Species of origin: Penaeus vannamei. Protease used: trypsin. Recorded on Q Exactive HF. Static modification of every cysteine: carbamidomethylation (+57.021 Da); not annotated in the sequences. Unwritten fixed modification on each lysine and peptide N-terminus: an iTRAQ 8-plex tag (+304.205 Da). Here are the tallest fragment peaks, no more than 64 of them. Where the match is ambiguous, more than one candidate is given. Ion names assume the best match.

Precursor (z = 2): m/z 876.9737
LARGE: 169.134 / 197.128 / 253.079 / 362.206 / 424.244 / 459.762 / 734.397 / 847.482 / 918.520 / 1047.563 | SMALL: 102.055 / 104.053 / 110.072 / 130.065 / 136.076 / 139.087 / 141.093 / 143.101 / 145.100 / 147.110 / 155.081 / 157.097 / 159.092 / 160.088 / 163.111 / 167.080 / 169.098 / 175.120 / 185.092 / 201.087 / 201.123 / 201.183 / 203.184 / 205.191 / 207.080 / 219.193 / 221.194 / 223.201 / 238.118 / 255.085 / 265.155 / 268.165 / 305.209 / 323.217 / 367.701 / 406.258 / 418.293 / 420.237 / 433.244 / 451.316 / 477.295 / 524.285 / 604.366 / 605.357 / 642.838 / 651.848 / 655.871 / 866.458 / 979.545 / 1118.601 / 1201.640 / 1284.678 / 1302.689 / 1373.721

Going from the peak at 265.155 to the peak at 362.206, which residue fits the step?
A difference of 97.051 is observed; it matches proline (P), residue mass 97.053.

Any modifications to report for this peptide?
No modification to report.

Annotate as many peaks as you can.
265.155 = y(2) | 362.206 = y(3) | 433.244 = y(4) | 406.258 = b(1) | 477.295 = b(2) | 605.357 = b(3) | 734.397 = b(4) | 847.482 = b(5) | 918.520 = b(6) | 1047.563 = b(7) | 1118.601 = b(8) | 1201.640 = b(9)-H2O | 1302.689 = b(10)-H2O | 1373.721 = b(11)-H2O | 268.165 = internal-APV | 102.055 = imm(E)

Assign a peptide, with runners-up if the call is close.
TAQEIAEATTAPVF - 99%